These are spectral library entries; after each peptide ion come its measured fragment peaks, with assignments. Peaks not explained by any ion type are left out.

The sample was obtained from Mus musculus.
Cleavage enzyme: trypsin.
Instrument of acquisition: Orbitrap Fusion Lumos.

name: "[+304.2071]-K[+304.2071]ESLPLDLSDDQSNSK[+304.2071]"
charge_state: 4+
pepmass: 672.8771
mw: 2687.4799
moz: [201.12, 202.08, 203.07, 244.09, 305.21, 326.17, 451.32, 468.29, 538.35, 635.37, 652.39, 722.40, 739.43, 866.56, 953.59, 1038.68, 1048.66, 1066.67, 1276.81, 1391.84, 1504.92]
intensity: [5, 3, 5, 4, 27, 13, 54, 3, 40, 5, 16, 5, 11, 7, 21, 21, 4, 81, 17, 100, 17]
label: ["internal-SL", "internal-SN", "internal-SD", "internal-DQ", "whole tag", "internal-PLD", "y1", "b3-H2O^2", "y2", "y3-NH3", "y3", "y4-NH3", "y4", "b2", "b3", "a4", "b4-H2O", "b4", "b6", "b7", "b8"]
ID confidence: 99%